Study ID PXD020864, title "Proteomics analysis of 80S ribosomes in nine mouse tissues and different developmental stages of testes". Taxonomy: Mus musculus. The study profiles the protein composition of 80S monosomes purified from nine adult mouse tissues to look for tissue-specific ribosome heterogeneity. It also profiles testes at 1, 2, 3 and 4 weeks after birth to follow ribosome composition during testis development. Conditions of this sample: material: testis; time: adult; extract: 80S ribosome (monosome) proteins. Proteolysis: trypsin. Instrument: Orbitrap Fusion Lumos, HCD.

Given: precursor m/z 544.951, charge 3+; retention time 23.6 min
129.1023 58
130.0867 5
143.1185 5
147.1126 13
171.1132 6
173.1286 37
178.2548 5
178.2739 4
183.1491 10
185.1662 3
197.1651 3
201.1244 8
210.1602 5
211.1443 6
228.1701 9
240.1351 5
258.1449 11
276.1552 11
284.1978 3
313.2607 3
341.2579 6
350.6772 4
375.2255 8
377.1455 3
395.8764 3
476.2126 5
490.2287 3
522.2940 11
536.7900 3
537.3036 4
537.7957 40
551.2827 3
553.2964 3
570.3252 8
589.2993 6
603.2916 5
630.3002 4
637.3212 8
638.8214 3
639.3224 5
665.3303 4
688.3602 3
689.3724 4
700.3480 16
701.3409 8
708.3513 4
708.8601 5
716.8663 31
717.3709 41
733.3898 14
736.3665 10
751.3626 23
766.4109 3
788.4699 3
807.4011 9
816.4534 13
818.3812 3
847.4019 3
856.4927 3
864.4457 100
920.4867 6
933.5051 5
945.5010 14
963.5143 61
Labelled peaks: 129.1023 [y(1)-18]; 130.0867 [y(1)-17]; 147.1126 [y(1)]; 173.1286 [a(2)]; 201.1244 [b(2)]; 240.1351 [b(3)-18]; 258.1449 [b(3)]; 350.6772 [y(6)^2+]; 603.2916 [y(5)]; 638.8214 [y(10)^2+]; 688.3602 [y(11)^2+]; 700.3480 [y(6)]; 708.3513 [y(12)-17^2+]; 716.8663 [y(12)^2+]; 717.3709 [y(12)^2+ isotope]; 933.5051 [b(8)]
Best candidate: TVGVWRPHPPAC[Carbamidomethyl]QK (very strong, 99%)
Theoretical neutral mass: 1631.8355 Da; Order taken from the database: T1-V2, W5-H8, P10-Q13